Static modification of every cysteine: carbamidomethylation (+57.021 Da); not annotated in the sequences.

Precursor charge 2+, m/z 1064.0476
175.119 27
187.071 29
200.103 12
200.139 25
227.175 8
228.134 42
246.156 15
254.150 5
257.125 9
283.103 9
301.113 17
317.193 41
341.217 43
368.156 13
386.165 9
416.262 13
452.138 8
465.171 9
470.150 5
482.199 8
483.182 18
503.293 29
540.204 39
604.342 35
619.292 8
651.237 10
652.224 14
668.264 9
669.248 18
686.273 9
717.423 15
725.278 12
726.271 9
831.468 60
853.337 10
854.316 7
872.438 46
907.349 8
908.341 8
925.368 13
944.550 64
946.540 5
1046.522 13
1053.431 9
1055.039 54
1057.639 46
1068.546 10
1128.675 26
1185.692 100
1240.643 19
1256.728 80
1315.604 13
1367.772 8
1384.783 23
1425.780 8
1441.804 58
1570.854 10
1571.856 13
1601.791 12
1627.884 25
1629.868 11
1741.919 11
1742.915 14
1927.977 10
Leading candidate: QAGENGEGQAGAIINLTSVAAR
Confidence: fairly high, 90%
Alternatives: -
PTMs: none
Calculated mass: 2126.0716 Da
Matched intensity: 76%
Bonds covered: 20 of 21
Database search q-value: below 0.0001
From protein: 7-alpha-hydroxysteroid dehydrogenase, putative (SPO3654, Q5LMA9)
Residues: 132-153
Taxon: Ruegeria pomeroyi
Order not fixed by the main ion series: Q1-A2
Matched peaks: 175.119 [y1]; 187.071 [int(GE)]; 200.103 [b2]; 227.175 [int(II)]; 246.156 [y2]; 257.125 [b3]; 283.103 [int(GEN-H2O)]; 301.113 [int(GEN)]; 317.193 [y3]; 368.156 [b4-H2O]; 386.165 [b4]; 416.262 [y4]; 482.199 [b5-H2O]; 483.182 [b5-NH3]; 503.293 [y5]; 540.204 [b6-NH3]; 604.342 [y6]; 668.264 [b7-H2O]; 669.248 [b7-NH3]; 686.273 [b7]; 717.423 [y7]; 725.278 [b8-H2O]; 726.271 [b8-NH3]; 831.468 [y8]; 853.337 [b9-H2O]; 925.368 [b10-NH3]; 944.550 [y9]; 1053.431 [b12-NH3]; 1055.039 [p-H2O^2]; 1057.639 [y10]; 1128.675 [y11]; 1185.692 [y12]; 1256.728 [y13]; 1367.772 [y14-NH3]; 1384.783 [y14]; 1441.804 [y15]; 1570.854 [y16]; 1571.856 [y16 13C]; 1627.884 [y17]; 1741.919 [y18]; 1742.915 [y18 13C]; 1927.977 [y20]
Probable co-eluting peptide: NIIIASGSEPASLPGVEVDEK, charge 2, m/z 1063.05; its peaks: 228.134 [b2]; 341.217 [b3]; 619.292 [y5]; 872.438 [y8]; 1240.643 [y12]

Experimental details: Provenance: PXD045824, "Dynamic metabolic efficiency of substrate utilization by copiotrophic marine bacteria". Species listed for the study: Alteromonas macleodii and Ruegeria pomeroyi DSS-3. Recorded for this sample: strain: DSS-3; material: cells; medium: acetate. The protease used was trypsin. The measurements were made on Orbitrap Fusion.